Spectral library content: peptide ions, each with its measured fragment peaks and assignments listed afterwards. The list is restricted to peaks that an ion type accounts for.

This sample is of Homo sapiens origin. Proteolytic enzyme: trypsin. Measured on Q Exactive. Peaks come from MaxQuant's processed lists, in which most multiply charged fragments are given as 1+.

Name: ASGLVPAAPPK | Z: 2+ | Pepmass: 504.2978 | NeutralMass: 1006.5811
#1 (849.531;2) <y9>
#2 (679.419;8) <y7>
#3 (580.349;41) <y6>
#4 (483.296;2) <y5>
#5 (428.257;1) <b5>
#6 (412.259;11) <y4>
#7 (410.242;1) <b5-H2O>
#8 (400.259;2) <a5>
#9 (341.221;100) <y3>
#10 (337.188;7) <internal PAAP>
#11 (329.185;10) <b4>
#12 (323.211;5) <y3-H2O>
#13 (301.189;18) <a4>
#14 (290.678;6) <y6 2+>
#15 (258.146;19) <internal SGL>
#16 (244.167;23) <y2>
#17 (242.151;4) <y5 2+>
#18 (240.136;12) <internal PAA>
#19 (226.157;4) <y2-H2O>
#20 (216.100;14) <b3>
#21 (213.161;1) <internal LV>
#22 (198.089;24) <b3-H2O>
#23 (197.130;4) <internal VP>
#24 (195.114;3) <internal PP>
#25 (185.166;2) <internal LV-CO>
#26 (171.114;6) <internal GL>
#27 (169.135;6) <internal VP-CO>
#28 (169.098;10) <internal PA>
#29 (159.078;9) <b2>
#30 (147.114;12) <y1>
#31 (143.119;10) <internal GL-CO>
#32 (141.103;6) <internal PA-CO>
#33 (141.067;9) <b2-H2O>
#34 (131.082;8) <a2>
#35 (130.087;6) <y1-NH3>
#36 (129.103;11) <y1-H2O>
Confidence: confident

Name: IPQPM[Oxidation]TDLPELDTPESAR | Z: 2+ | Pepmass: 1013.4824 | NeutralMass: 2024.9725
#1 (1912.900;6) <y17>
#2 (1687.795;24) <y15>
#3 (1623.799;24) <y15-CH4SO>
#4 (1443.708;19) <y13>
#5 (1342.663;4) <y12>
#6 (1227.635;17) <y11>
#7 (1114.542;100) <y10>
#8 (888.450;9) <y8>
#9 (871.421;3) <y8-NH3>
#10 (799.371;6) <b7>
#11 (775.369;8) <y7>
#12 (686.287;9) <internal PQPM[Oxidation]TD>
#13 (660.337;39) <y6>
#14 (574.259;9) <internal PM[Oxidation]TDL>
#15 (559.286;19) <y5>
#16 (557.778;9) <y10 2+>
#17 (461.172;25) <internal PM[Oxidation]TD>
#18 (346.145;4) <internal PM[Oxidation]T>
#19 (175.121;6) <y1>
#20 (158.092;2) <y1-NH3>
Confidence: probable

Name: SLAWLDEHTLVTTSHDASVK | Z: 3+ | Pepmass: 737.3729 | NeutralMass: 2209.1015
#1 (1752.891;6) <y16>
#2 (1639.808;5) <y15>
#3 (1621.801;6) <y15-H2O>
#4 (1258.674;16) <y12>
#5 (1157.620;16) <y11>
#6 (1044.539;23) <y10>
#7 (945.467;29) <y9>
#8 (844.420;11) <y8>
#9 (743.378;10) <y7>
#10 (656.342;7) <y6>
#11 (519.280;5) <y5>
#12 (404.252;9) <y4>
#13 (272.165;10) <b3>
#14 (201.125;54) <b2>
#15 (173.130;100) <a2>
#16 (159.093;56) <imm(W)>
#17 (147.114;24) <y1>
#18 (130.087;14) <y1-NH3>
#19 (129.103;32) <y1-H2O>
Confidence: confident